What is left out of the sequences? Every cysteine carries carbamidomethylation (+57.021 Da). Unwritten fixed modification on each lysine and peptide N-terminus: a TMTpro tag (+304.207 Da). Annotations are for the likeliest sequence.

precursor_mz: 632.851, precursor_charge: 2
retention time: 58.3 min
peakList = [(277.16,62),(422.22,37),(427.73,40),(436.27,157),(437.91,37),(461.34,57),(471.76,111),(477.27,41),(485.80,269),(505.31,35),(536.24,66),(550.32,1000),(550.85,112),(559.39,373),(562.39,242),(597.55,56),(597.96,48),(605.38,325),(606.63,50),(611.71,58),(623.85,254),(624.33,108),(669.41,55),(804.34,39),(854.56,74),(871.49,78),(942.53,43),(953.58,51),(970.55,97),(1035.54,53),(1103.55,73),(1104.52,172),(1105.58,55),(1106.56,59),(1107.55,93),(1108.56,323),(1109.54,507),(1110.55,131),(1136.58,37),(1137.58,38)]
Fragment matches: 804.34 -> y8 | 461.34 -> b1 +R | 871.49 -> b6 | 436.27 -> b6++ | 970.55 -> b7 +V | 485.80 -> b7++ | 550.32 -> b8++ +E | 277.16 -> y2-H2O | 505.31 -> y4-NH3 | 562.39 -> y5-NH3 | 597.55 -> b3-H2O | 669.41 -> b4-NH3 | 854.56 -> b6-NH3 | 953.58 -> b7-NH3 | 942.53 -> a7 | 623.85 -> parent-H2O++
Possible identities:
- RGPAGQVEF, probability 98%
PTMs: only the fixed ones
Elemental formula: C50[13C]7H90N14[15N]2O16
Explained intensity: 47%
Bonds covered: 4 of 8
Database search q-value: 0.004
Specificity: one end was not made by the enzyme

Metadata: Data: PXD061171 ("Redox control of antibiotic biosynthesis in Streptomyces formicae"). Sample from Streptomyces formicae. Protease used: trypsin. Mass spectrometer: Orbitrap Eclipse. Fragmentation method: CID. Fragment m/z values are accurate only to about 0.5.